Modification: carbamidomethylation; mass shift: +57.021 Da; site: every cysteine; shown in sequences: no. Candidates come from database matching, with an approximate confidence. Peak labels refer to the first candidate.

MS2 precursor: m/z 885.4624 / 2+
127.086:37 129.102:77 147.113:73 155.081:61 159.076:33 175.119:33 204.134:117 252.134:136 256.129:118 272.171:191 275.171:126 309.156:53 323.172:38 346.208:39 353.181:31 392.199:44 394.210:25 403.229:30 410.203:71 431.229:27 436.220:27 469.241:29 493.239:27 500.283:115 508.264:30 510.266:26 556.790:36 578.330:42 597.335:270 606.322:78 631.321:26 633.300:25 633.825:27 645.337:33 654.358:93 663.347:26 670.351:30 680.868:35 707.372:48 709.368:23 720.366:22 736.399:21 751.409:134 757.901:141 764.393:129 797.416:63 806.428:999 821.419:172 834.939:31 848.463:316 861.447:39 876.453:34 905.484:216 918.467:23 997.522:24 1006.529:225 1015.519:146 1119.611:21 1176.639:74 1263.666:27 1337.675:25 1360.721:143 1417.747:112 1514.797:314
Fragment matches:
- y1 +K, 147.113
- y2 +G, 204.134
- y3 +A, 275.171
- y4 +A, 346.208
- y5 +G, 403.229
- y6 +P, 500.283
- y7 +P, 597.335
- y8 +G, 654.358
- y9 +P, 751.409
- y10 +P, 848.463
- y11 +G, 905.484
- y12 +T, 1006.529
- y13 +I, 1119.611
- y14 +G, 1176.639
- y15 +S, 1263.666
- y16 +P, 1360.721
- y16 2+, 680.868
- y17 +G, 1417.747
- y17 2+, 709.368
- y18 +P, 1514.797
- y18 2+, 757.901
- y19 2+ +P, 806.428
- y20 2+ +G, 834.939
- b2 +TG, 159.076
- b3 +P, 256.129
- b4 +P, 353.181
- b5 +G, 410.203
- b9, 764.393
- y1-H2O, 129.102
- y19-H2O 2+, 797.416
- b8-H2O, 633.300
- a9, 736.399
- parent-H2O 2+, 876.453
- int(GP-CO), 127.086
- int(GP), 155.081
- int(GPP), 252.134
- int(GPPG), 309.156
- int(PPGA), 323.172
- int(PPGAA), 394.210
- int(PPGPS), 436.220
- int(PPGPSG), 493.239
Candidate: TGPPGPSGITGPPGPPGAAGK
ID confidence: 0.99
Other contenders: -
PTMs: none; Elemental formula: C78H124N22O25; Theoretical neutral mass: 1768.9108 Da; Mass error: -0.3 ppm; Intensity explained: 80%; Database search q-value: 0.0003; Protein match: Collagen alpha-2(I) chain (COL1A2, O46392); Measured neutral mass: 1768.910 Da

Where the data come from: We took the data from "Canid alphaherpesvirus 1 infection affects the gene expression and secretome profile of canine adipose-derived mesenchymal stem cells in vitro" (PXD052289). The sample originates from Canis lupus familiaris. Sample details: material: secretome (conditioned medium) of adipose-derived mesenchymal stem cells; medium: DMEM low glucose. enzyme=trypsin. The mass spectrometer used for acquisition was Q Exactive Plus.